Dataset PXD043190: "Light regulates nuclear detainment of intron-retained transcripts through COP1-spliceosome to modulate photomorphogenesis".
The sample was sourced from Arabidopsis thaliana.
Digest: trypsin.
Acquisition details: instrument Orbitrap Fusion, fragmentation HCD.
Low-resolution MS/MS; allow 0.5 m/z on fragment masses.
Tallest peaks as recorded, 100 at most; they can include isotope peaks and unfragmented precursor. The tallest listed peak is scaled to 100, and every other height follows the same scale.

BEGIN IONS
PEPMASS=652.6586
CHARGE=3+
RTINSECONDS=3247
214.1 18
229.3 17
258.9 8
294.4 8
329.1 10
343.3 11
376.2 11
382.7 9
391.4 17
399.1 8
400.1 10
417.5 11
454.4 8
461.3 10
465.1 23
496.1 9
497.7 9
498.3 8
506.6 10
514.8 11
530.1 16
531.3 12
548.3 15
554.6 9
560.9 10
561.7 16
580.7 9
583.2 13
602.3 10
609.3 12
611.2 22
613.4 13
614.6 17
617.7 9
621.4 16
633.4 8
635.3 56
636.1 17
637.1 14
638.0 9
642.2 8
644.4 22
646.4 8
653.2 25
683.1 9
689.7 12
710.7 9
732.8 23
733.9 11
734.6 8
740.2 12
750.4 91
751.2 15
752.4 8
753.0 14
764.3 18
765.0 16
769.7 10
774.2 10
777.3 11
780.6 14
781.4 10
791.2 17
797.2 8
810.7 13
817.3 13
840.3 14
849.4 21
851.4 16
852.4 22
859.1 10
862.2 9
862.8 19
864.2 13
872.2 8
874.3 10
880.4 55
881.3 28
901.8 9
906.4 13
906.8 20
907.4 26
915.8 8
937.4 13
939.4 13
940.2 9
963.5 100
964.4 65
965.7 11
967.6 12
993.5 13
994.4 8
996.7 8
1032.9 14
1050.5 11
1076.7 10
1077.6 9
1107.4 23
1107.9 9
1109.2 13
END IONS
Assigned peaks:
y4 548.3
y5 635.3
y6 750.4
y7 849.4
y8 906.4
y9 963.5
b3 399.1
b4 496.1
b5 611.2
b8 880.4
b9 993.5
b10 1050.5
y5 isotope 636.1
b8 isotope 881.3
y9 isotope 964.4
b9 isotope 994.4
Peptide candidates: {"FNHPDPTAIGGVDSPLYR": "99%"}
Modified residues: none | Molecular formula: C88H130N24O27 | Calculated mass: 1954.9537 Da | Precursor mass error: +0.1 ppm | Backbone bonds with an ion: 10 of 17 | Measured neutral mass: 1954.954 Da